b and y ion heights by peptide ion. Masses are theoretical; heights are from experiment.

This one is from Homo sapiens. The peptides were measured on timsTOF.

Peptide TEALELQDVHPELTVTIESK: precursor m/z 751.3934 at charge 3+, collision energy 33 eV
[302.135,991] <b3+>,
[544.261,999] <b5+>,
[627.340,595] <y11++>,
[657.345,256] <b6+>,
[798.417,413] <y14++>,
[854.959,537] <y15++>,
[890.519,371] <y8+>,
[919.481,669] <y16++>,
[976.023,759] <y17++>,
[1011.541,809] <y18++>,
[1116.615,239] <y10+>

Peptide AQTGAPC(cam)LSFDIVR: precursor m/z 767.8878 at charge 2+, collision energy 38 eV
[200.103,214] <b2+>,
[274.187,88] <y2+>,
[301.151,150] <b3+>,
[358.172,134] <b4+>,
[387.271,190] <y3+>,
[429.209,342] <b5+>,
[502.298,122] <y4+>,
[526.262,38] <b6+>,
[649.367,46] <y5+>,
[686.293,57] <b7+>,
[736.399,310] <y6+>,
[799.377,55] <b8+>,
[849.483,85] <y7+>,
[1009.514,180] <y8+>,
[1106.566,999] <y9+>,
[1148.504,140] <b11+>,
[1177.603,87] <y10+>,
[1234.625,72] <y11+>,
[1335.673,273] <y12+>

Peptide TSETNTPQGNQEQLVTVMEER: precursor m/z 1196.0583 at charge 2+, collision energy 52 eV
[419.177,789] <b4+>,
[564.245,579] <y4+>,
[634.268,999] <b6+>,
[663.313,959] <y5+>,
[764.361,490] <y6+>,
[859.379,380] <b8+>,
[1104.572,90] <y9+>,
[1287.545,290] <b12+>

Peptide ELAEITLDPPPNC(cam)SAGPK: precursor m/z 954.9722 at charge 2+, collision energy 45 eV
[314.171,503] <b3+>,
[443.214,354] <b4+>,
[556.298,539] <b5+>,
[657.345,354] <b6+>,
[733.330,338] <y7+>,
[770.429,177] <b7+>,
[830.383,354] <y8+>,
[885.456,515] <b8+>,
[927.435,389] <y9+>,
[1024.488,999] <y10+>,
[1139.515,366] <y11+>,
[1252.599,130] <y12+>,
[1353.647,201] <y13+>,
[1466.731,201] <y14+>

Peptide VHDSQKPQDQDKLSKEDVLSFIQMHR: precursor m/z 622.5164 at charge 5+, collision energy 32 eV
[312.178,999] <y2+>,
[342.684,856] <y5++>,
[352.162,453] <b3+>,
[443.218,881] <y3+>,
[567.252,437] <b5+>,
[571.277,688] <y4+>,
[623.324,638] <y10++>,
[684.361,92] <y5+>,
[695.347,470] <b6+>,
[703.837,764] <b12++>,
[760.379,697] <b13++>,
[831.429,311] <y6+>,
[918.461,621] <y7+>,
[920.458,395] <b8+>,
[1039.511,369] <b18++>,
[1096.053,386] <b19++>

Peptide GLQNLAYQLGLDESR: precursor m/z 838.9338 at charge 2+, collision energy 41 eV
[299.171,661] <b3+>,
[391.194,381] <y3+>,
[413.214,474] <b4+>,
[506.221,510] <y4+>,
[526.298,316] <b5+>,
[597.336,381] <b6+>,
[619.305,460] <y5+>,
[676.326,999] <y6+>,
[760.399,611] <b7+>,
[789.410,474] <y7+>,
[888.457,259] <b8+>,
[917.469,510] <y8+>,
[1058.563,144] <b10+>,
[1080.532,187] <y9+>,
[1151.569,589] <y10+>,
[1171.647,201] <b11+>,
[1264.653,316] <y11+>,
[1378.696,467] <y12+>

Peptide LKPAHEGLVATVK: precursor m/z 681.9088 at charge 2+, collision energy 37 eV
[517.334,999] <y5+>,
[676.378,632] <b6+>,
[687.440,623] <y7+>,
[953.541,202] <y9+>,
[1024.579,449] <y10+>

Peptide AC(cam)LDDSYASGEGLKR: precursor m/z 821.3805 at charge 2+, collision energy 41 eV
[473.319,780] <y4+>,
[575.213,671] <b5+>,
[659.383,780] <y6+>,
[662.245,931] <b6+>,
[746.416,821] <y7+>,
[817.453,999] <y8+>,
[825.308,739] <b7+>,
[896.345,287] <b8+>,
[980.516,534] <y9+>,
[1067.548,807] <y10+>,
[1169.442,260] <b11+>,
[1182.575,561] <y11+>,
[1297.602,123] <y12+>

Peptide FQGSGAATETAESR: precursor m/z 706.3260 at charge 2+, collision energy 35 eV
[262.151,217] <y2+>,
[276.134,686] <b2+>,
[333.156,330] <b3+>,
[391.194,999] <y3+>,
[420.188,408] <b4+>,
[462.231,591] <y4+>,
[548.246,261] <b6+>,
[563.278,287] <y5+>,
[619.283,226] <b7+>,
[692.321,817] <y6+>,
[793.369,704] <y7+>,
[849.374,400] <b9+>,
[864.406,764] <y8+>,
[935.443,408] <y9+>,
[992.464,842] <y10+>,
[1079.496,278] <y11+>,
[1136.518,999] <y12+>,
[1150.501,704] <b12+>

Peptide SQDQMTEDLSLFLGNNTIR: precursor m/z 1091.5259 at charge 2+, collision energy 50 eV
[288.203,535] <y2+>,
[331.125,259] <b3+>,
[389.251,508] <y3+>,
[459.183,270] <b4+>,
[503.294,319] <y4+>,
[590.224,999] <b5+>,
[617.337,491] <y5+>,
[674.358,967] <y6+>,
[691.272,302] <b6+>,
[787.442,535] <y7+>,
[820.314,146] <b7+>,
[934.510,335] <y8+>,
[935.341,410] <b8+>,
[1047.595,324] <y9+>,
[1048.425,432] <b9+>,
[1134.627,248] <y10+>,
[1135.457,254] <b10+>,
[1247.711,119] <y11+>,
[1362.738,151] <y12+>,
[1395.610,103] <b12+>,
[1592.828,221] <y14+>